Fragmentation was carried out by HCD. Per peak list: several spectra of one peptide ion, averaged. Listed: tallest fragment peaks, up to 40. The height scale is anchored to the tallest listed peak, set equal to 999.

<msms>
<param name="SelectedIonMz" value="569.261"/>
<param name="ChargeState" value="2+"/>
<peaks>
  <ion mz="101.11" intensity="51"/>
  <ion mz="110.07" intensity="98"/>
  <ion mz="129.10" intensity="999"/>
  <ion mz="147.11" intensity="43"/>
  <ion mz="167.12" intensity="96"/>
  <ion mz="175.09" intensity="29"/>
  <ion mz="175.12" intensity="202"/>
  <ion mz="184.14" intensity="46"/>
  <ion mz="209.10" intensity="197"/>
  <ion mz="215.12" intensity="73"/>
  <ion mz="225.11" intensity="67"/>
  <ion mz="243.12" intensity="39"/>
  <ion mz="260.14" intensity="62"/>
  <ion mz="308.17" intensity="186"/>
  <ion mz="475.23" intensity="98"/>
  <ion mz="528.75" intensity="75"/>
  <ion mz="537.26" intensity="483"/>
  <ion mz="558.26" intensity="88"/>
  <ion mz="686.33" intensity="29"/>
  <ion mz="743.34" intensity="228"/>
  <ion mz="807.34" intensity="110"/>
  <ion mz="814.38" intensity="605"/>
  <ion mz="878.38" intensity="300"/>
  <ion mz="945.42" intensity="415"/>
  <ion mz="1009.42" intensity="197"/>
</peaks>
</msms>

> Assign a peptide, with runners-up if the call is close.
1. KMAGQM[Oxidation]GNER | secure, 99%

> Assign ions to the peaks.
m/z 175.12: y1
m/z 475.23: y4
m/z 807.34: y7
m/z 878.38: y8
m/z 1009.42: y9
m/z 260.14: b2
m/z 558.26: y5-CH4SO
m/z 686.33: y6-CH4SO
m/z 743.34: y7-CH4SO
m/z 814.38: y8-CH4SO
m/z 945.42: y9-CH4SO
m/z 243.12: b2-NH3
m/z 101.11: a1
m/z 537.26: p-CH4SO 2+

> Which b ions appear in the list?
b2.